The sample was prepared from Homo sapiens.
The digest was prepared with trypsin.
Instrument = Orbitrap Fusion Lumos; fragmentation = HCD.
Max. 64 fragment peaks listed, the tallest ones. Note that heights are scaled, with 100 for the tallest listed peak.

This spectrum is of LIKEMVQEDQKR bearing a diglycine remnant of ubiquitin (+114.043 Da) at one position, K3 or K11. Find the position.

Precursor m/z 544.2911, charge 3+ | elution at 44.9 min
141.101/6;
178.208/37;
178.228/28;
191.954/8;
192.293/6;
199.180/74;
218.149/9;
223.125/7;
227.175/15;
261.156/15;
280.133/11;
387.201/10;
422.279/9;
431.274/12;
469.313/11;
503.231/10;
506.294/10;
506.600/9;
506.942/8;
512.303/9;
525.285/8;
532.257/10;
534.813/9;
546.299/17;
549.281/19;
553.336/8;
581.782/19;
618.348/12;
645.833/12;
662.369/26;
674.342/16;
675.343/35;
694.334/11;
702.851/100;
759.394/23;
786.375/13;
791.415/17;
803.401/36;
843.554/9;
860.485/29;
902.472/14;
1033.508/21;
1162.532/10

Judged by y5 at 675.343, y6 at 803.401 and y8 at 1033.508, the fit is to K3 and not to K11. The modification is located at K3, i.e. LIK[+114.0429]EMVQEDQKR.

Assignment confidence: 0.99
Peak labels: y3 (431.274) | y4 (546.299) | y5 (675.343) | y6 (803.401) | y7 (902.472) | y8 (1033.508) | y9++ (581.782) | y10++ (702.851) | y11++ (759.394) | y11+++ (506.600) | b2 (227.175) | b3 (469.313) | y6-NH3 (786.375) | y10-NH3++ (694.334) | a2 (199.180) | int. K[+114.0429]EM (503.231)